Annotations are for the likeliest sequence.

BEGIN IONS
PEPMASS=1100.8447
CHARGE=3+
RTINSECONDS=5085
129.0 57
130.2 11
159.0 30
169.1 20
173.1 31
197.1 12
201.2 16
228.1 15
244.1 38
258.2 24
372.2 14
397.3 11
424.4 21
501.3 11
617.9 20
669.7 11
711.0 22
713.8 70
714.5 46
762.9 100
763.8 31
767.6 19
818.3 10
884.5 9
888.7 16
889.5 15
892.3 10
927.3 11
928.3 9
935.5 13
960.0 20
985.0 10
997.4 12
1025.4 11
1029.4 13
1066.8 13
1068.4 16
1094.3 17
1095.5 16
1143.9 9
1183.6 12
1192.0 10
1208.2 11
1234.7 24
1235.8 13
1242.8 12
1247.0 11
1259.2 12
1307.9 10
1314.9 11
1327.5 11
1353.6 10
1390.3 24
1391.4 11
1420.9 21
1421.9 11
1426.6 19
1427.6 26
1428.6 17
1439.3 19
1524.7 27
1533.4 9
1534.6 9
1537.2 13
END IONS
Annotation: 129.0 y1-H2O, 159.0 W immonium, 228.1 b2, 244.1 y2, 372.2 y3, 424.4 b4, 501.3 y4, 617.9 b12++, 711.0 b13++, 714.5 y12++, 762.9 y13++, 767.6 b14++, 884.5 y15++, 892.3 y16-H3PO4++, 935.5 b9, 960.0 y25+++, 985.0 y17-H3PO4++, 1068.4 p-H3PO4+++, 1183.6 y20++, 1234.7 b12, 1235.8 b12 isotope, 1390.3 y25-H3PO4++, 1420.9 b13, 1421.9 b13 isotope, 1426.6 y13-H3PO4, 1427.6 y12, 1428.6 y12 isotope, 1439.3 y25++, 1524.7 y13, 1537.2 y27++
Putative peptide: KVPVPEGLDLDAWINEPPSDSES[+79.9663]EDEKPK (0.50); alternatively KVPVPEGLDLDAWINEPPSDS[+79.9663]ESEDEKPK (0.25); alternatively KVPVPEGLDLDAWINEPPS[+79.9663]DSESEDEKPK (0.15)
Protein match: AP-3 complex subunit delta-1 (Ap3d1, O54774)
Position in protein: 614-642
Precursor neutral mass: 3299.512 Da

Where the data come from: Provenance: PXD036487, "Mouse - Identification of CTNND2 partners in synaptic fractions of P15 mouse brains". Sample species: Mus musculus. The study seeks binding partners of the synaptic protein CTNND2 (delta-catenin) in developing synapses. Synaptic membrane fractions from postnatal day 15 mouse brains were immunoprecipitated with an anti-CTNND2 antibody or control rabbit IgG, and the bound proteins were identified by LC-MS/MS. The sample: strain: Swiss; material: brain synaptic membrane fraction; time: postnatal day 15. The proteins underwent trypsin digestion. MS2 spectra: HCD, acquired on Orbitrap Fusion. Fragments were measured at unit resolution, so match them within 0.5 m/z.